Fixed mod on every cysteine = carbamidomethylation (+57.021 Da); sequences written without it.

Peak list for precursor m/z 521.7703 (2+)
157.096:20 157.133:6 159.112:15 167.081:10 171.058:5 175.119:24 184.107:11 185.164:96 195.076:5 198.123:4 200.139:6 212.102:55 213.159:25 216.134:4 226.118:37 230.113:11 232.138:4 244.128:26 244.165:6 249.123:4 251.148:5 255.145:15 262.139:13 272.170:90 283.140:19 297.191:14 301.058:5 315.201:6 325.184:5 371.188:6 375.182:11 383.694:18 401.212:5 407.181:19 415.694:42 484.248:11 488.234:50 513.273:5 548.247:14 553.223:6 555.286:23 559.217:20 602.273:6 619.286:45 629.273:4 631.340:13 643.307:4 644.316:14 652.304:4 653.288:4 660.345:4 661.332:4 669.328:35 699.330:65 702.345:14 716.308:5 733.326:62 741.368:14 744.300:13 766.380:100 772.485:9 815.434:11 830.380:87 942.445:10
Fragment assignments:
ion	m/z
y1	175.119
y2	272.170
y3	401.212
y4	548.247
y5	619.286
y6	733.326
y7	830.380
y7^2	415.694
b2	213.159
y2-17	255.145
y4-64	484.248
y5-64	555.286
y6-64	669.328
y6-17	716.308
y7-64	766.380
y7-64^2	383.694
y7-17^2	407.181
a2	185.164
int PN-28	184.107
int PN	212.102
int PNA	283.140
int PNAM(+15.99)E	559.217
Proposed peptide: LVPNAM(+15.99)EPR
Estimated probability: 0.99
Modifications: oxidation on M6 | Calculated mass: 1041.5277 Da | Precursor mass error: -1.6 ppm | Matched intensity: 63% | Neutral mass: 1041.526 Da | Residues whose order the peaks leave open: L1-V2

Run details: Proteins were digested with trypsin. Acquisition was done on Q Exactive.